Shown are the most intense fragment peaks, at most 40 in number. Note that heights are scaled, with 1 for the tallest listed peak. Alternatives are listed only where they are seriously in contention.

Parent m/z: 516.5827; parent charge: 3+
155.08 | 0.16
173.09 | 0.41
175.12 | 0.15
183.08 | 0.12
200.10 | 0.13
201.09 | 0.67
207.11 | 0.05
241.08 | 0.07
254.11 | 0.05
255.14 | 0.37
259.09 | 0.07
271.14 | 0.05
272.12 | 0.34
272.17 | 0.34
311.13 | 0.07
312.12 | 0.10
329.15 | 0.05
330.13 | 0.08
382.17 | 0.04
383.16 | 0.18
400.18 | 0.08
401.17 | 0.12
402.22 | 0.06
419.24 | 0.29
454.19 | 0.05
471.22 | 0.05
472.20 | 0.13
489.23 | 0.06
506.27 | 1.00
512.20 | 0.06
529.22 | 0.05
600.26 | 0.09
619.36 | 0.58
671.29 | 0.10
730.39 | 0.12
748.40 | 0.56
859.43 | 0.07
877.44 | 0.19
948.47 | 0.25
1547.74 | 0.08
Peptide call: AEAEAQAEELSFPR - 99%
Formula: C66H102N18O25; Precursor mass error: -0.1 ppm; Cleavages seen: 12 of 13
Marked peaks: 175.12 = y_1, 272.17 = y_2, 419.24 = y_3, 506.27 = y_4, 619.36 = y_5, 748.40 = y_6, 877.44 = y_7, 948.47 = y_8, 201.09 = b_2, 272.12 = b_3, 401.17 = b_4, 472.20 = b_5, 600.26 = b_6, 671.29 = b_7, 255.14 = y_2-NH3, 402.22 = y_3-NH3, 730.39 = y_6-H2O, 859.43 = y_7-H2O, 183.08 = b_2-H2O, 254.11 = b_3-H2O, 383.16 = b_4-H2O, 454.19 = b_5-H2O, 173.09 = a_2, 1547.74 = p, 200.10 = internal AQ, 241.08 = internal EE-H2O, 259.09 = internal EE, 271.14 = internal AQA, 311.13 = internal EAQ-H2O, 312.12 = internal EAE-H2O, 329.15 = internal EAQ, 330.13 = internal EAE, 400.18 = internal AEAQ

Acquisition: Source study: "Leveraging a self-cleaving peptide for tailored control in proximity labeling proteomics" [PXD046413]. The origin of the sample is Homo sapiens. Experimental condition: material: cells; extract: streptavidin pull-down of biotinylated proteins. Enzymatic digestion was performed using trypsin. Measurements were performed with Q Exactive HF as the instrument. Processing: isotope clusters collapsed and converted to charge 1; other peaks left as measured.